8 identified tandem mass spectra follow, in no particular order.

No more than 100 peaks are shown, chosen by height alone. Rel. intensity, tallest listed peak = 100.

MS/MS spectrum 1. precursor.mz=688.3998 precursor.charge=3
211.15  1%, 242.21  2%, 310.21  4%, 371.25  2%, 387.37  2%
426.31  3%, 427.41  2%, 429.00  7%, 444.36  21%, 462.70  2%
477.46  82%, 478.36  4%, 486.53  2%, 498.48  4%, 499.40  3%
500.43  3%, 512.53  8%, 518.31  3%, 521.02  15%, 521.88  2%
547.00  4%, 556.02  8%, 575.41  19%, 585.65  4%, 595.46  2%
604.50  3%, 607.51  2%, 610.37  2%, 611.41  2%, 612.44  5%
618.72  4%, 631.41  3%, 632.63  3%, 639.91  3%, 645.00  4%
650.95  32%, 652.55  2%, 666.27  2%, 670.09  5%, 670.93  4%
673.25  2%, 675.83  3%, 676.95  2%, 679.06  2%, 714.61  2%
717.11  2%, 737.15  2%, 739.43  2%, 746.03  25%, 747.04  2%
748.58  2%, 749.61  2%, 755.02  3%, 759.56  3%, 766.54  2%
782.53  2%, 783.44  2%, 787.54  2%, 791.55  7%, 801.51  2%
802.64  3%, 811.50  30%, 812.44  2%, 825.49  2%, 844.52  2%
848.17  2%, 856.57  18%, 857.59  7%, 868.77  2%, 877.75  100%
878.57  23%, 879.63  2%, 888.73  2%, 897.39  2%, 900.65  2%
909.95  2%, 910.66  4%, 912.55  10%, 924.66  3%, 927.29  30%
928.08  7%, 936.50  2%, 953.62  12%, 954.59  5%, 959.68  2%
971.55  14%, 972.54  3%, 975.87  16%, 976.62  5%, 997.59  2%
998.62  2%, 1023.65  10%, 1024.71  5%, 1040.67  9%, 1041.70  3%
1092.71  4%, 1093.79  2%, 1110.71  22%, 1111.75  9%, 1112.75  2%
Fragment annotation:
500.43  y4
631.41  y5 +M
759.56  y6 +Q
856.57  y7 +P
953.62  y8 +P
477.46  y8^2+
1040.67  y9 +S
521.02  y9^2+
877.75  y15^2+
927.29  y16^2+ +V
975.87  y17^2+ +P
650.95  y17^3+
310.21  b3 +IPV
924.66  b8
1023.65  b9 +V
1110.71  b10 +S
556.02  b10^2+
604.50  b11^2+ +P
717.11  b13^2+ +PQ
888.73  b16^2+ +MIV
1092.71  b10-18
857.59  y7 isotope
954.59  y8 isotope
1024.71  b9 isotope
1041.70  y9 isotope
1093.79  b10-18 isotope
1111.75  b10 isotope
Top candidate: IPVPVRDFVSPPQMIVIR (secure, 99%)
Error: +0.7 ppm | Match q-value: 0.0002 | From protein: Elongation factor Tu, chloroplastic (CHLRE_02g098450v5, A8I232) | Measured neutral mass: 2062.178 Da

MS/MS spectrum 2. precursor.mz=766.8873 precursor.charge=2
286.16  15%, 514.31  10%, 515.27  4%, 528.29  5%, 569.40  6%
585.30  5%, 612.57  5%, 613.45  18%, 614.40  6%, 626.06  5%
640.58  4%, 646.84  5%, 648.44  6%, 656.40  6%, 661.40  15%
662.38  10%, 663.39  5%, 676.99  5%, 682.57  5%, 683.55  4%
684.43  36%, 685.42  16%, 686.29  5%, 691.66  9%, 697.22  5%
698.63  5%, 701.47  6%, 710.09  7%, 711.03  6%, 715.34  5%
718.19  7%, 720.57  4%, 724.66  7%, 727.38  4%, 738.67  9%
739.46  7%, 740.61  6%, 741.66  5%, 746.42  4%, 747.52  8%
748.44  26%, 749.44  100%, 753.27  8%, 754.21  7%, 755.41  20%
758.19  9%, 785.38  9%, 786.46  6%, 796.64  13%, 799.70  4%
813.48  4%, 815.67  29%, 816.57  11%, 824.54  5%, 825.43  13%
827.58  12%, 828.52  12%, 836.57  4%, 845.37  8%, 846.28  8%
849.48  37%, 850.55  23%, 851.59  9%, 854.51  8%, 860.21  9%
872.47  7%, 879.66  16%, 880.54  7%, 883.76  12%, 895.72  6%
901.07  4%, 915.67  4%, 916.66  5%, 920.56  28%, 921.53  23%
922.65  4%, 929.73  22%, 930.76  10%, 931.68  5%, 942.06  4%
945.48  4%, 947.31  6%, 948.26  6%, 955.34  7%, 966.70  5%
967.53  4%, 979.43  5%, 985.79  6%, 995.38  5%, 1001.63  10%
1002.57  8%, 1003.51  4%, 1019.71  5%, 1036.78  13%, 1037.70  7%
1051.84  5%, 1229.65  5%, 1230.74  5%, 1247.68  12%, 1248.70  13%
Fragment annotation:
286.16  y3 +PGL
514.31  y5 +PM
661.40  y6 +F
748.44  y7 +S
849.48  y8 +T
920.56  y9 +A
613.45  b6
684.43  b7 +A
785.38  b8 +T
872.47  b9 +S
1019.71  b10 +F
1247.68  b12 +PM
854.51  b9-18
1001.63  b10-18
1229.65  b12-18
585.30  a6
656.40  a7
758.19  parent-18^2+
515.27  y5 isotope
614.40  b6 isotope
685.42  b7 isotope
786.46  b8 isotope
850.55  y8 isotope
1002.57  b10-18 isotope
Top candidate: AEVEALATSFPMPGL (probable, 90%)
Error: +0.5 ppm | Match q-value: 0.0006 | From protein: Serine hydroxymethyltransferase (CHLRE_09g411900v5, A8J4R9) | Measured neutral mass: 1531.760 Da

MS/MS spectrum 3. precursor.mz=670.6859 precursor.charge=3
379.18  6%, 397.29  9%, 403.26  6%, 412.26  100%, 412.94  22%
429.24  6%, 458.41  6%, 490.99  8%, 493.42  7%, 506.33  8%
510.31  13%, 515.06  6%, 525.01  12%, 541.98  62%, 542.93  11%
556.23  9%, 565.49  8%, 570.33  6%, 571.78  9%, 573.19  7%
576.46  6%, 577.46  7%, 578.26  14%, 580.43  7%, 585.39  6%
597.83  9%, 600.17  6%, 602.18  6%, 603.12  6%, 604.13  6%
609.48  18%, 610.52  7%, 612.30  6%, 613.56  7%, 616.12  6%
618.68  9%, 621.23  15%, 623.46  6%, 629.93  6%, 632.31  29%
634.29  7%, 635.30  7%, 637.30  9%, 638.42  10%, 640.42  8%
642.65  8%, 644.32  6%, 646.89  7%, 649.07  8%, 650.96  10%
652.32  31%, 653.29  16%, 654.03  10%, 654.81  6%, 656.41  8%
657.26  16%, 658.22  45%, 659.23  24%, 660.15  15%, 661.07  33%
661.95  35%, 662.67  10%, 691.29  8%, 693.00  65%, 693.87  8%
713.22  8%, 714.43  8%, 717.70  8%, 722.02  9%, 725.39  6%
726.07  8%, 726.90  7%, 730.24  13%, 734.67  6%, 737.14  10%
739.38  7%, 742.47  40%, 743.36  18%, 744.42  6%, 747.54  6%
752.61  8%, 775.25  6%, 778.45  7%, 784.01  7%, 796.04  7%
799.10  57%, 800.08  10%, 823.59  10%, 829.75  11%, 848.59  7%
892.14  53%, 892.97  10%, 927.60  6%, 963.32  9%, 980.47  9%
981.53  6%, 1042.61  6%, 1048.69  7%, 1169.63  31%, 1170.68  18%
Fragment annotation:
570.33  y6
823.59  y8 +PR
412.26  y8^2+
541.98  y11^2+ +SGD
577.46  y12^2+ +A
657.26  y13^2+ +C(cam)
693.00  y14^2+ +A
742.47  y15^2+ +V
799.10  y16^2+ +L
848.59  y17^2+ +V
892.14  y18^2+ +S
397.29  b4-17
510.31  b5-17
Top candidate: QVSVLVAC(cam)ASGDPRPPAGTK (secure, 99%)
Error: -0.3 ppm | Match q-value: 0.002 | From protein: SRCR domain-containing protein (CHLRE_02g097221v5, A0A2K3E233) | Measured neutral mass: 2009.036 Da

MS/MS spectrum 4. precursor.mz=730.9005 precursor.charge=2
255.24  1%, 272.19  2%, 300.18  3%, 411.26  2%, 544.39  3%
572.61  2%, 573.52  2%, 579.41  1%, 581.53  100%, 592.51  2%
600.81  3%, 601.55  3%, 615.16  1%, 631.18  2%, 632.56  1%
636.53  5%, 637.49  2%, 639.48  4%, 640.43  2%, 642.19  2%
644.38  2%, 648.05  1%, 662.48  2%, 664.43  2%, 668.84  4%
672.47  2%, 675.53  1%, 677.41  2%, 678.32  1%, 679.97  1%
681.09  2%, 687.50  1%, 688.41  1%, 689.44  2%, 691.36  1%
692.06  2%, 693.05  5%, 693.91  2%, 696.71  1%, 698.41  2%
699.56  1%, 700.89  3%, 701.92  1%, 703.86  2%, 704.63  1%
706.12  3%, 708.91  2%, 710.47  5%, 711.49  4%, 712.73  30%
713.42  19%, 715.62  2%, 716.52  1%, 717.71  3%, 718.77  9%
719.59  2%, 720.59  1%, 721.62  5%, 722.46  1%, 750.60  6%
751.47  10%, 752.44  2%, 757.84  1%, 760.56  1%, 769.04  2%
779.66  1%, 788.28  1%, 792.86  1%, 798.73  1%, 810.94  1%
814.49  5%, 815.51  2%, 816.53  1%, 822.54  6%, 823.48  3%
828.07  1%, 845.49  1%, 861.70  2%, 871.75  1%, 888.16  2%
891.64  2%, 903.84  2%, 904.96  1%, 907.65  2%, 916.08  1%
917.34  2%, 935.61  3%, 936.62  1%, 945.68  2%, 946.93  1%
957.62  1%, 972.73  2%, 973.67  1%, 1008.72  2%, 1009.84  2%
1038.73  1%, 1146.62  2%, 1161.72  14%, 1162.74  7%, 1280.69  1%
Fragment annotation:
751.47  y7
822.54  y8 +A
935.61  y9 +L
1161.72  y11 +PE
581.53  y11^2+
300.18  b2 +WL
639.48  b5 +PEL
710.47  b6 +A
640.43  b5 isotope
752.44  y7 isotope
823.48  y8 isotope
936.62  y9 isotope
1162.74  y11 isotope
Top candidate: WLPELAPAFFAAK (probable, 90%)
Error: +0.1 ppm | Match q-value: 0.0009 | Measured neutral mass: 1459.786 Da

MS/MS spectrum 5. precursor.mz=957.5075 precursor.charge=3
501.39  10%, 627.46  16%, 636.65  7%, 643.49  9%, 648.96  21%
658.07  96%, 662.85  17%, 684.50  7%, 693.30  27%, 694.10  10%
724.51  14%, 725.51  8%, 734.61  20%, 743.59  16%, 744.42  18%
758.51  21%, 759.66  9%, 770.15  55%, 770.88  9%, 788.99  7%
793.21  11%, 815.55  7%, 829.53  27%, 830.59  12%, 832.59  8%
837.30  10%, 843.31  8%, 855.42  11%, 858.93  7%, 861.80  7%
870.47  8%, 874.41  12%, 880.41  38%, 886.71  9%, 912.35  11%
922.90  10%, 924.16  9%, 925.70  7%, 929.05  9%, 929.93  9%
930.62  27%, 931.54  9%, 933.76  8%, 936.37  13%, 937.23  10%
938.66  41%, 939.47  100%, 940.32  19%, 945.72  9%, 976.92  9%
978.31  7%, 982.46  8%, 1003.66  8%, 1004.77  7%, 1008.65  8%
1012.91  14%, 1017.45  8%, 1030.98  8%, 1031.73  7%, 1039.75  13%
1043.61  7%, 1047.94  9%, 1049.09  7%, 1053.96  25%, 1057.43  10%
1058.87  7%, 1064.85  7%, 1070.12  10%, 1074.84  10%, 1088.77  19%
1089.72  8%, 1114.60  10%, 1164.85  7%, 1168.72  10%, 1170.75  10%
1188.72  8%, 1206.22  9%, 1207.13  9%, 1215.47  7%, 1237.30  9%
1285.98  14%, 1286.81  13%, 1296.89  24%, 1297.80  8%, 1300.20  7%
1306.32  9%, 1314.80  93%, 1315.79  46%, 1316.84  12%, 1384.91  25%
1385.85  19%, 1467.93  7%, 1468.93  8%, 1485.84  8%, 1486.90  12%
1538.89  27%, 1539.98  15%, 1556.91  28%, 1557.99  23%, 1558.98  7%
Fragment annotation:
501.39  y5
643.49  y7 +AA
758.51  y8 +D
829.53  y9 +A
930.62  y10 +T
1031.73  y11 +T
1088.77  y12 +G
1314.80  y14 +PE
658.07  y14^2+
1486.90  y16 +TA
1008.65  y21^2+
724.51  b7
1384.91  b13
1485.84  b14 +T
743.59  b14^2+
1556.91  b15 +A
1306.32  b27^2+
684.50  y15-18^2+
938.66  b9-18
1467.93  b14-18
734.61  b14-18^2+
1538.89  b15-18
770.15  b15-18^2+
725.51  b7 isotope
759.66  y8 isotope
830.59  y9 isotope
931.54  y10 isotope
1089.72  y12 isotope
1315.79  y14 isotope
1539.98  b15-18 isotope
1557.99  b15 isotope
Top candidate: LTPLAEVMTTDLVTAPEGTTADAAGALLK (secure, 99%)
Error: +0.4 ppm | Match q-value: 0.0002 | From protein: Inosine-5'-monophosphate dehydrogenase (CHLRE_14g614300v5, A8JAP7) | Measured neutral mass: 2869.501 Da

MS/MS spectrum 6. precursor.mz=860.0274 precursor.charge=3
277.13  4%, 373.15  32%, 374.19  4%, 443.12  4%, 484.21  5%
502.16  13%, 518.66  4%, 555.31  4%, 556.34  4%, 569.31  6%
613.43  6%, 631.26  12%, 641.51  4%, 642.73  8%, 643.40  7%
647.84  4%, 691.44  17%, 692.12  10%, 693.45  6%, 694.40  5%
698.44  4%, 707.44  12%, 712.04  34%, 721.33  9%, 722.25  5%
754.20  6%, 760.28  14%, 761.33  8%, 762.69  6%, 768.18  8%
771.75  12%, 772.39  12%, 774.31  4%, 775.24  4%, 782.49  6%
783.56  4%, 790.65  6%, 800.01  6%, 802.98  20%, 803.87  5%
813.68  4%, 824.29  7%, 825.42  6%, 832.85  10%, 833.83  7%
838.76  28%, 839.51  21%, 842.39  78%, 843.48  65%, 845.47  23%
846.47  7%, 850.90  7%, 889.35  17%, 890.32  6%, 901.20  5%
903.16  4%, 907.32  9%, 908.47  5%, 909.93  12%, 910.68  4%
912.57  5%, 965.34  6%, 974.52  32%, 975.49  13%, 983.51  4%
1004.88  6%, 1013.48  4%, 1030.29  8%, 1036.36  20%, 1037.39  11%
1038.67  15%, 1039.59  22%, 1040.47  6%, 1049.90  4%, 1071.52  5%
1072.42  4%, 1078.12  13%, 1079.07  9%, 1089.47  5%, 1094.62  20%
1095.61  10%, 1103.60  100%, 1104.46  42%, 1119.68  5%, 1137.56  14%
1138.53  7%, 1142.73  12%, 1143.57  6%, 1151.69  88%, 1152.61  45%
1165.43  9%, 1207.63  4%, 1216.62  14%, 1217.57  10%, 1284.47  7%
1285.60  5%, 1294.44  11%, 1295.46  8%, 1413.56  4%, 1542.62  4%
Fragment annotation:
373.15  y3 +PEK
502.16  y4 +E
631.26  y5 +E
760.28  y6 +E
889.35  y7 +E
1036.36  y8 +M(ox)
518.66  y8^2+
1165.43  y9 +E
1294.44  y10 +E
647.84  y10^2+
721.33  y11^2+ +M(ox)
802.98  y12^2+ +Y
1078.12  y18^2+
1151.69  y19^2+ +F
768.18  y19^3+
277.13  b2 +YI
774.31  b7
1137.56  b10 +AEY
569.31  b10^2+
1284.47  b11 +M(ox)
642.73  b11^2+
1413.56  b12 +E
707.44  b12^2+
1542.62  b13 +E
771.75  b13^2+
909.93  b15^2+ +M(ox)E
1103.60  b18^2+ +EEE
1216.62  b20^2+ +PE
484.21  y4-18
1094.62  b18-18^2+
845.47  b14^2+ or b8
974.52  b16^2+ or b9
374.19  y3 isotope
761.33  y6 isotope
890.32  y7 isotope
1037.39  y8 isotope
1138.53  b10 isotope
1285.60  b11 isotope
1295.46  y10 isotope
Top candidate: YIFGGHVAEYM(ox)EEM(ox)EEEEPEK (secure, 99%)
Error: +1.6 ppm | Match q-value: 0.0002 | From protein: Large ribosomal subunit protein uL18 C-terminal eukaryotes domain-containing protein (CHLRE_14g621450v5, A8HP55) | Measured neutral mass: 2577.060 Da

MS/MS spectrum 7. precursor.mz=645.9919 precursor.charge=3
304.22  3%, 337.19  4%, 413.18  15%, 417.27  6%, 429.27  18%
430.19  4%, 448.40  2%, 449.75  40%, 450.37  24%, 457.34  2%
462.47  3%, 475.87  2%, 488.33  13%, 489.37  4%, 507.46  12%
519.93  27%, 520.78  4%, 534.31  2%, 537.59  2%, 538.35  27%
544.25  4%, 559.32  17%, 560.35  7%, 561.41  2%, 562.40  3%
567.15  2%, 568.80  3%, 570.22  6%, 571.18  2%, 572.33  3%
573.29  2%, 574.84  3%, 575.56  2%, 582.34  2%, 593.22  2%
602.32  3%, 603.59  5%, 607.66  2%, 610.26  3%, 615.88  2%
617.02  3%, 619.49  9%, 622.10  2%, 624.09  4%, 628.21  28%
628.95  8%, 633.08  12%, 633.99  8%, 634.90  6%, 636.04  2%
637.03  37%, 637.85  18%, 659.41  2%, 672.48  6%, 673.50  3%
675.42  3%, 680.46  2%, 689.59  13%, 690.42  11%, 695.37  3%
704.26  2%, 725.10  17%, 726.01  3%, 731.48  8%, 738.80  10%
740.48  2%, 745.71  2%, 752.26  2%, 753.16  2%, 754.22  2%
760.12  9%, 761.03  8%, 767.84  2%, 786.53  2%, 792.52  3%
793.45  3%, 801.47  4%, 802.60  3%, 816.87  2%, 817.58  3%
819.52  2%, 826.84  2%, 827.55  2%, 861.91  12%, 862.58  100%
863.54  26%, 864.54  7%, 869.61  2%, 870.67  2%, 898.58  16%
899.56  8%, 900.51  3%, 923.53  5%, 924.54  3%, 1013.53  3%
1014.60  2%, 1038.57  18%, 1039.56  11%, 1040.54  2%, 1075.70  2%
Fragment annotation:
304.22  y2 +ER
417.27  y3 +I
488.33  y4 +A
559.32  y5 +A
672.48  y6 +L
801.47  y7 +E
898.58  y8 +P
449.75  y8^2+
1013.53  y9 +D
507.46  y9^2+
862.58  y16^2+
792.52  b8
923.53  b9 +M
1038.57  b10 +D
519.93  b10^2+
633.08  b12^2+ +PE
689.59  b13^2+ +L
725.10  b14^2+ +A
489.37  y4 isotope
560.35  y5 isotope
673.50  y6 isotope
899.56  y8 isotope
924.54  b9 isotope
1014.60  y9 isotope
1039.56  b10 isotope
Top candidate: VIAHQGDAMDPELAAIER (secure, 99%)
Error: +1.0 ppm | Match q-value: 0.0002 | From protein: Protein kinase domain-containing protein (CHLRE_16g649100v5, A0A2K3CSP4) | Measured neutral mass: 1934.954 Da

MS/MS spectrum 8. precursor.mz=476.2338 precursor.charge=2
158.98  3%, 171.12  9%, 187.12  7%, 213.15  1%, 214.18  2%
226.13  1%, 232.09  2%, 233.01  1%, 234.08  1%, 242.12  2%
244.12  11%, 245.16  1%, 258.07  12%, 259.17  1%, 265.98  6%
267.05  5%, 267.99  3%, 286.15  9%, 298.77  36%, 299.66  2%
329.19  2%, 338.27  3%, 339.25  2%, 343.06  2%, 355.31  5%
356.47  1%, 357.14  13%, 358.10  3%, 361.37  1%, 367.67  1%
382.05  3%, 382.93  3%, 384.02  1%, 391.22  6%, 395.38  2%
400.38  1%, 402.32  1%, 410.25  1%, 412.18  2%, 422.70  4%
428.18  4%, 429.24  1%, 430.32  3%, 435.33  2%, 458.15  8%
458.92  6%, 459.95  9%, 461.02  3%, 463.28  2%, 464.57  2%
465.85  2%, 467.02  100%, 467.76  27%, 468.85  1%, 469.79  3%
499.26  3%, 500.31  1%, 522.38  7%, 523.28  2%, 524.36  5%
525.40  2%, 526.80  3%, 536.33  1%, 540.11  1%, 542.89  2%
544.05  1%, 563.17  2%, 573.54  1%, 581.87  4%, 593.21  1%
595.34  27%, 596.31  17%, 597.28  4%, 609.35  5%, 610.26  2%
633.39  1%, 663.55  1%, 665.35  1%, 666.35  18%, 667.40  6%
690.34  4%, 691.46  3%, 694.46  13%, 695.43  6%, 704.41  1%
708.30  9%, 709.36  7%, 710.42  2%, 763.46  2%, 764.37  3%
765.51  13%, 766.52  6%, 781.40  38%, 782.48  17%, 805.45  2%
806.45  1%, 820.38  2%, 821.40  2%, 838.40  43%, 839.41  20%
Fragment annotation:
244.12  y2 +PK
391.22  y3 +F
522.38  y4 +M
609.35  y5 +S
666.35  y6 +G
781.40  y7 +D
838.40  y8 +G
171.12  b2 +IG
286.15  b3 +D
430.32  b5 +GS
708.30  b7 +MF
763.46  y7-18
764.37  y7-17
820.38  y8-18
690.34  b7-18
258.07  a3
467.02  parent-18^2+
523.28  y4 isotope
610.26  y5 isotope
667.40  y6 isotope
691.46  b7-18 isotope
782.48  y7 isotope
839.41  y8 isotope
Top candidate: IGDGSMFPK (secure, 99%)
Error: -0.1 ppm | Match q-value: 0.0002 | Measured neutral mass: 950.453 Da

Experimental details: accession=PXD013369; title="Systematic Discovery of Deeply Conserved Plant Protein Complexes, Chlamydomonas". In terms of species, the sample is from Chlamydomonas reinhardtii. Digested with trypsin. Fragments were measured at unit resolution, so match them within 0.5 m/z.